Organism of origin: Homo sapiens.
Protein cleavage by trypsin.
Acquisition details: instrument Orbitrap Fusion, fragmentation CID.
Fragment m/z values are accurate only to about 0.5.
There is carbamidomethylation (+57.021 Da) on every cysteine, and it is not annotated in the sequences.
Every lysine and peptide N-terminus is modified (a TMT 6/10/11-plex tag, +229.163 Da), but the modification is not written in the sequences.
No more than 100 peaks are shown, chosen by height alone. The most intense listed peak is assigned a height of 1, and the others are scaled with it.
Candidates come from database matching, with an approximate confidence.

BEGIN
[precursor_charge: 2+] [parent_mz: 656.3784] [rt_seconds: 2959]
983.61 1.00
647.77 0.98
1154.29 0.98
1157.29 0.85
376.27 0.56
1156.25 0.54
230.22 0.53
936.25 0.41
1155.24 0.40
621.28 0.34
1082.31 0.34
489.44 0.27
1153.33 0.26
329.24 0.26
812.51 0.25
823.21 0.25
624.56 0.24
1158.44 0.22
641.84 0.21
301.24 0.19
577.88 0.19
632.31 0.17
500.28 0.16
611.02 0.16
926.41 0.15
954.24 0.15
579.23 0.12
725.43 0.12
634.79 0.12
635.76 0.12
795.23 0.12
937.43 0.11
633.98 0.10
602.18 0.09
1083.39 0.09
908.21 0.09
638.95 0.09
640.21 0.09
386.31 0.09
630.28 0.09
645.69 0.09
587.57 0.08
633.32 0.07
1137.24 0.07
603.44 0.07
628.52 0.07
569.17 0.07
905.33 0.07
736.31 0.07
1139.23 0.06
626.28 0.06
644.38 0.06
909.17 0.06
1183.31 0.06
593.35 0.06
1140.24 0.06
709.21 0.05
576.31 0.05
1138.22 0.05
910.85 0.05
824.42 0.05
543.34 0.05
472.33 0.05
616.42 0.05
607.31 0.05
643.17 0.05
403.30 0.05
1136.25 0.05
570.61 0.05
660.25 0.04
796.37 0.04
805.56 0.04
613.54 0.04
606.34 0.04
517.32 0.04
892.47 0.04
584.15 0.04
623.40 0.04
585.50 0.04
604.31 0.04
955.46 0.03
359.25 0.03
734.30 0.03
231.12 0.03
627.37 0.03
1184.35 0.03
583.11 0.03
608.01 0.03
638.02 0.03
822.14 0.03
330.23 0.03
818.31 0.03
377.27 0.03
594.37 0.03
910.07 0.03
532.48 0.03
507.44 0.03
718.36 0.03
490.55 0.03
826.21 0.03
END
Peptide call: VGNCYLK (95%)
Mass error: +0.0 ppm; From protein: Fibrillin-2 (FBN2, P35556); Organism: Homo sapiens; Measured neutral mass: 1310.742 Da
Annotated peaks: 301.24 (a1), 329.24 (b1), 359.25 (y1-NH3), 376.27 (y1), 377.27 (y1 isotope), 386.31 (b2), 489.44 (y2), 490.55 (y2 isotope), 500.28 (b3), 632.31 (a4), 647.77 (p-H2O++), 660.25 (b4), 812.51 (y4), 823.21 (b5), 926.41 (y5), 936.25 (b6), 937.43 (b6 isotope), 983.61 (y6)